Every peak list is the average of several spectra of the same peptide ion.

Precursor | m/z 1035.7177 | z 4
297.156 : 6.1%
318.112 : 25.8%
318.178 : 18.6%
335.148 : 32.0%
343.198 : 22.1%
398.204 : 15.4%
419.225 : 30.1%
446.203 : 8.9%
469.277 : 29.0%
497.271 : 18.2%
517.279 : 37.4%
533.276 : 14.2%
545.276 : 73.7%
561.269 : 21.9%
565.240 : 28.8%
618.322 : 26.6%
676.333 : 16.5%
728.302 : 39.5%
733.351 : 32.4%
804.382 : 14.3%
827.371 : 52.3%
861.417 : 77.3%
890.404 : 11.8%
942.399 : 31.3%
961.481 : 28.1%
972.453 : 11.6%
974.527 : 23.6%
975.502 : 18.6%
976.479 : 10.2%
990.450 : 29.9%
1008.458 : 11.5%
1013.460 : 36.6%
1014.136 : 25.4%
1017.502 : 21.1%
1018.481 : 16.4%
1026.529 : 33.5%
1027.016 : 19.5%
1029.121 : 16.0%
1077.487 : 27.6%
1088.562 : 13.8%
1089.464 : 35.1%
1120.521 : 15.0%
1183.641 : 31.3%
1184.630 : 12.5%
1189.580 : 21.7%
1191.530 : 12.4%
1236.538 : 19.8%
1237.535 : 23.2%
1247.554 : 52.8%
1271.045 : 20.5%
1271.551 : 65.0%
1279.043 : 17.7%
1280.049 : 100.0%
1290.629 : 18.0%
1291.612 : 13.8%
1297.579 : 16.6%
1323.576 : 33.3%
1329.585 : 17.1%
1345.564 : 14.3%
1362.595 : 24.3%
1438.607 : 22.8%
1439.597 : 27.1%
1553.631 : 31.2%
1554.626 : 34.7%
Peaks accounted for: 733.351 y7, 419.225 y4, 990.450 y10, 1077.487 y11, 618.322 y6, 1362.595 y14, 974.527 b9, 343.198 int TQI, 318.178 b3, 1290.629 b12, 1345.564 y14-NH3, 804.382 y8, 1088.562 b10, 1291.612 b12 isotope, 1191.530 y12, 972.453 y10-H2O
Call: LGFKGETQINSDLTGYGQWEYN[+0.9840]FQGNNSEGADAQTGNK
How sure: 0.60
Could also be: LGFKGETQIN[+0.9840]SDLTGYGQWEYNFQGNNSEGADAQTGNK [0.25]; LGFKGETQINSDLTGYGQWEYNFQGN[+0.9840]NSEGADAQTGNK [0.05]
These differ only in where the modification sits.
From protein: Outer membrane porin F (ompF, P02931); Residues: 65-102; Taxon: Escherichia coli

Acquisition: The sample was taken from Escherichia coli. Fragmentation method: HCD.